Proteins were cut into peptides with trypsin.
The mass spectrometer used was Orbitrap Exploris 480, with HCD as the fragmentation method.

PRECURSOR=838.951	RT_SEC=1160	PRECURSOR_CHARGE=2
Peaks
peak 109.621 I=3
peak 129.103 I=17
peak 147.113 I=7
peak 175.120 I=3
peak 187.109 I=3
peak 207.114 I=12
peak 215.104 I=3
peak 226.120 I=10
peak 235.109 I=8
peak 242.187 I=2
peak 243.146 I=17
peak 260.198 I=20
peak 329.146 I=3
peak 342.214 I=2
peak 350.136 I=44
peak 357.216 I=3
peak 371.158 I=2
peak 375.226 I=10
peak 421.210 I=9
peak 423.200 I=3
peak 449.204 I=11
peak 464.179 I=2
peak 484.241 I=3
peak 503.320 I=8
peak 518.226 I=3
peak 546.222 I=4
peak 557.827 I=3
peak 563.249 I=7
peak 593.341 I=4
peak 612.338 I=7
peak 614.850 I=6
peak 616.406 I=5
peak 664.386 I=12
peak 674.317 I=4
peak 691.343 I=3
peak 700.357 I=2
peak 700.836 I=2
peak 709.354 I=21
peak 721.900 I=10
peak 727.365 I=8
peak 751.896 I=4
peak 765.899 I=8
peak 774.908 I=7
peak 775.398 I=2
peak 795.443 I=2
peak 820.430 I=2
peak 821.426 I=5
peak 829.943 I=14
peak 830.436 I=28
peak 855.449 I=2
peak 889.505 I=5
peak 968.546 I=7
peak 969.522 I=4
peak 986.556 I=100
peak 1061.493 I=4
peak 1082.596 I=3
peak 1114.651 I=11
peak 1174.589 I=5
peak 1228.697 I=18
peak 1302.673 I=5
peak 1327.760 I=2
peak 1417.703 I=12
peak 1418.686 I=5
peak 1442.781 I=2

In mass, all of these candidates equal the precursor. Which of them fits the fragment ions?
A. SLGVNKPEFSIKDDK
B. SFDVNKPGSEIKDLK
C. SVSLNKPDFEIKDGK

SFDVNKPGSEIKDLK (B). Matched b and y ions: 4 for A, 26 for B and 4 for C.

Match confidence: 0.99
Explained peaks:
y9+	986.556
b3+	350.136
precursor-NH3++	830.436
b13++	709.354
y2+	260.198
y11+	1228.697
internal NK	243.146
y1-H2O+	129.103
precursor-H2O++	829.943
b13+	1417.703
a2+	207.114
y12++	664.386
y10+	1114.651
b4+	449.204
y3+	375.226
y13++	721.900
a4+	421.210
y4+	503.320
b14++	765.899
b2+	235.109
b5+	563.249
y9-H2O+	968.546
y1+	147.113
internal PGSEIK	612.338
y11++	614.850
b12+	1302.673
y5+	616.406
y8+	889.505
b11+	1174.589
y9-NH3+	969.522
b6-NH3+	674.317
b10+	1061.493
b5-NH3+	546.222
internal DV-CO	187.109
internal PGSEI	484.241
internal DVN	329.146
b6+	691.343
internal DV	215.104
y10++	557.827
y3-H2O+	357.216
y13+	1442.781
y2-H2O+	242.187
internal PGSE	371.158
b13-NH3++	700.836
internal VNK	342.214
y12+	1327.760